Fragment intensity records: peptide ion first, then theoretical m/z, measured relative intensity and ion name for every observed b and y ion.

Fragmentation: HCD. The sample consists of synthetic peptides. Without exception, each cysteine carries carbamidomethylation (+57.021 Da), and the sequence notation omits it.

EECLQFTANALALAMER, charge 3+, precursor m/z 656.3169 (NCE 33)
175.119: 25 = y1; 259.092: 6 = b2; 304.162: 5 = y2
419.123: 8 = b3; 435.202: 21 = y3; 506.239: 51 = y4
532.207: 5 = b4; 619.323: 57 = y5; 660.266: 9 = b5
690.360: 100 = y6; 803.444: 42 = y7; 807.334: 8 = b6
874.482: 17 = y8; 908.382: 3 = b7; 979.419: 4 = b8
988.524: 20 = y9; 1059.562: 8 = y10; 1093.462: 2 = b9
1160.609: 3 = y11; 1164.499: 9 = b10; 1307.678: 1 = y12

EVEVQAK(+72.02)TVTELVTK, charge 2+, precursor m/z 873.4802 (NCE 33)
147.113: 28 = y1; 229.118: 100 = b2; 248.160: 44 = y2
347.229: 28 = y3; 358.161: 85 = b3; 457.229: 12 = b4
460.313: 27 = y4; 585.288: 6 = b5; 589.356: 19 = y5
656.325: 6 = b6; 690.403: 52 = y6; 789.472: 33 = y7
856.441: 6 = b7; 890.519: 77 = y8; 1090.635: 59 = y9
1161.672: 81 = y10; 1289.731: 61 = y11; 1388.800: 24 = y12

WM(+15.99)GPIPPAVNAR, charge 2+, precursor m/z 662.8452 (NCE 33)
175.119: 27 = y1; 246.156: 3 = y2; 314.182: 2 = y6 2+
334.122: 15 = b2; 362.709: 22 = y7 2+; 391.143: 6 = b3
459.267: 4 = y4; 627.357: 10 = y6; 724.410: 100 = y7
837.494: 3 = y8; 934.547: 20 = y9; 991.568: 83 = y10
1138.604: 4 = y11

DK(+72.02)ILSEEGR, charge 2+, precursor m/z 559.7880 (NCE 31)
175.119: 49 = y1; 232.140: 12 = y2; 316.150: 100 = b2
361.183: 10 = y3; 429.234: 35 = b3; 490.226: 9 = y4
502.275: 2 = y8 2+; 577.258: 73 = y5; 629.350: 1 = b5
690.342: 100 = y6; 758.393: 3 = b6; 803.426: 79 = y7

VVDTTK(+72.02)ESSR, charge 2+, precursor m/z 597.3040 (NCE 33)
175.119: 5 = y1; 199.144: 17 = b2; 262.151: 2 = y2
314.171: 6 = b3; 349.183: 8 = y3; 390.198: 3 = y6 2+
415.219: 2 = b4; 440.722: 1 = y7 2+; 478.226: 11 = y4
678.342: 12 = y5; 779.389: 20 = y6; 880.437: 22 = y7
995.464: 100 = y8; 1094.532: 9 = y9

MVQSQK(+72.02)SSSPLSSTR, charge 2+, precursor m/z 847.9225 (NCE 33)
175.119: 9 = y1; 231.116: 16 = b2; 276.167: 5 = y2
359.175: 22 = b3; 363.199: 10 = y3; 446.207: 7 = b4
450.231: 16 = y4; 561.293: 2 = y10 2+; 563.315: 4 = y5
574.265: 4 = b5; 660.367: 48 = y6; 747.400: 24 = y7
774.381: 5 = b6; 834.432: 35 = y8; 921.464: 100 = y9
1121.580: 58 = y10; 1249.638: 25 = y11; 1336.670: 63 = y12
1464.729: 17 = y13

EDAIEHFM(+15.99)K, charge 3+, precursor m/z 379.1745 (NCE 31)
147.113: 90 = y1; 245.077: 10 = b2; 289.641: 58 = y4 2+
294.148: 33 = y2; 316.114: 3 = b3; 348.153: 2 = b6 2+
354.163: 74 = y5 2+; 410.705: 100 = y6 2+; 429.198: 2 = b4
441.217: 70 = y3; 446.223: 76 = y7 2+; 503.737: 24 = y8 2+
578.276: 62 = y4; 707.318: 76 = y5; 820.402: 7 = y6
891.439: 1 = y7

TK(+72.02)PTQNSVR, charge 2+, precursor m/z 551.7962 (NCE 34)
175.119: 4 = y1; 302.171: 13 = b2; 361.219: 1 = y3
401.214: 11 = y7 2+; 475.262: 2 = y4; 501.272: 2 = y8 2+
603.321: 4 = y5; 704.369: 6 = y6; 801.421: 100 = y7

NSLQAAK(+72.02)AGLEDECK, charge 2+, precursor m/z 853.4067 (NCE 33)
147.113: 48 = y1; 202.082: 77 = b2; 315.166: 100 = b3
443.225: 22 = b4; 514.262: 23 = b5; 585.299: 11 = b6
596.779: 17 = y10 2+; 850.361: 26 = y7; 856.452: 9 = b8

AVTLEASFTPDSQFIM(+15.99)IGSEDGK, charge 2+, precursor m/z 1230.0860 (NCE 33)
147.113: 11 = y1; 171.113: 28 = b2; 204.134: 30 = y2
272.160: 56 = b3; 319.161: 18 = y3; 514.287: 16 = b5
592.257: 100 = y6; 705.341: 36 = y7; 852.377: 46 = y8
965.461: 20 = y9; 1112.529: 20 = y10; 1132.552: 21 = b11
1539.700: 44 = y14

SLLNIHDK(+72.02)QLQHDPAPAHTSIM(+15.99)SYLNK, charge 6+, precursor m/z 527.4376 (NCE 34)
147.113: 77 = y1; 201.123: 45 = b2; 314.207: 100 = b3
428.250: 78 = b4; 497.272: 20 = b8 2+; 515.929: 78 = y14 3+
537.303: 27 = y4; 541.334: 15 = b5; 678.393: 32 = b6
724.864: 16 = y13 2+; 949.468: 22 = y24 3+

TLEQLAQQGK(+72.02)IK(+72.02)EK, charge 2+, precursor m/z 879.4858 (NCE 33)
147.113: 100 = y1; 215.139: 66 = b2; 276.155: 18 = y2
344.182: 18 = b3; 472.240: 17 = b4; 476.271: 80 = y3
589.356: 29 = y4; 846.493: 50 = y6; 974.552: 27 = y7
1102.610: 37 = y8; 1173.647: 73 = y9